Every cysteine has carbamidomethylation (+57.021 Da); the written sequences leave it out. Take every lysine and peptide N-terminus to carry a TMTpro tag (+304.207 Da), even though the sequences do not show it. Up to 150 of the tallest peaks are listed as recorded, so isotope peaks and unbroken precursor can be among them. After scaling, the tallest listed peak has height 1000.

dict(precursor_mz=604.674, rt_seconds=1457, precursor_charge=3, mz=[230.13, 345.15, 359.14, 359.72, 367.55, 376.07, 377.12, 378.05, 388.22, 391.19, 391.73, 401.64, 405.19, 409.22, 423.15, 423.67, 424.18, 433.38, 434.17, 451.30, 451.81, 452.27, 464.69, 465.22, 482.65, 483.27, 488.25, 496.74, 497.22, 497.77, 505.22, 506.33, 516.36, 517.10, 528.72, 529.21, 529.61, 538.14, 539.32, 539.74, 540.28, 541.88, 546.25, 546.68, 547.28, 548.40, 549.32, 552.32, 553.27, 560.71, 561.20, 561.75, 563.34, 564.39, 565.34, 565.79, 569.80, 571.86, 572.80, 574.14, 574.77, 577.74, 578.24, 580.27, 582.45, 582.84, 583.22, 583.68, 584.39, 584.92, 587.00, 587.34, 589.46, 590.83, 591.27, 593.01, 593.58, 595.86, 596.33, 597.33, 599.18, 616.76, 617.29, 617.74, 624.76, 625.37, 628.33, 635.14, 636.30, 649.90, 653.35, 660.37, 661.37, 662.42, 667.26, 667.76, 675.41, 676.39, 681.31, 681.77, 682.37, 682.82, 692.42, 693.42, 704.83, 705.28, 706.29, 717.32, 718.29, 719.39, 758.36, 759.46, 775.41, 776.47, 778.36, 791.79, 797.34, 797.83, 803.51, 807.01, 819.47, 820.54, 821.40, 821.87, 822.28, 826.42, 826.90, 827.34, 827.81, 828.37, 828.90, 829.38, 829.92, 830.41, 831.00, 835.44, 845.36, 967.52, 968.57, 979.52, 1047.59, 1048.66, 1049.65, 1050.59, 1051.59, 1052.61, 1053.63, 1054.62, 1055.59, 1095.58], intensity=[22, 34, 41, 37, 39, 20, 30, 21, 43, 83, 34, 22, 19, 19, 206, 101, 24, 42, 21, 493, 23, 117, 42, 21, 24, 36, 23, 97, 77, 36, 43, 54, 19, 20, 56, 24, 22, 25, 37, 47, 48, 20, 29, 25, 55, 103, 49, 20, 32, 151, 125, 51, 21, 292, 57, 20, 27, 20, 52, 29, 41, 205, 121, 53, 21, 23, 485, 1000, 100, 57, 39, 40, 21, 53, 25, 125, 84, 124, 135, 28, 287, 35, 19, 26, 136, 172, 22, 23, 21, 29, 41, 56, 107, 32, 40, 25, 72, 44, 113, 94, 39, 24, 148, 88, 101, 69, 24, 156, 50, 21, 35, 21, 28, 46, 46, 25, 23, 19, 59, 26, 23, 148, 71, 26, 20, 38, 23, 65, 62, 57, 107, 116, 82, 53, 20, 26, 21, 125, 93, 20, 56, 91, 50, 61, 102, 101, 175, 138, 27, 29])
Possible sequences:
1. M(ox)QHQFQQLK (confidence 0.99)
Elemental formula: C68[13C]14H132N18[15N]4O21S
Explained intensity: 25%
Backbone bonds with an ion: 7 of 8
From protein: Nuclear GTPase SLIP-GC (NUGGC, Q68CJ6)
Protein positions: 710-718
Organism: Homo sapiens
Neutral mass: 1811.000 Da
Peak assignments:
m/z 423.15: b4++
m/z 451.30: y1
m/z 496.74: b5++
m/z 548.40: y6++
m/z 560.71: b6++
m/z 564.39: y2
m/z 565.34: y2 M+1
m/z 580.27: b2
m/z 624.76: b7++
m/z 681.31: b8++ or y8++
m/z 692.42: y3
m/z 693.42: y3 M+1
m/z 717.32: b3
m/z 718.29: b3 M+1
m/z 820.54: y4
m/z 821.40: y4 M+1
m/z 845.36: b4
m/z 967.52: y5
m/z 968.57: y5 M+1
m/z 1095.58: y6

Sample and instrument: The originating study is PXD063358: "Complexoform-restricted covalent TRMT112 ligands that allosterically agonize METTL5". Taxonomy: Homo sapiens. Chemical proteomic (activity-based protein profiling) study of bicyclopyrrolidine acrylamide stereoprobes to find proteins they engage stereoselectively in human cancer cells, leading to a TRMT112 ligand that acts only in the METTL5 complex. These runs are fractions of one TMT multiplex from protein-directed ABPP in Ramos cells pretreated with non-alkyne competitors or DMSO and then with stereomatched alkyne probes. Proteolysis: trypsin. Peptide fragmentation: CID. MS2 resolution: low (0.5 m/z tolerance).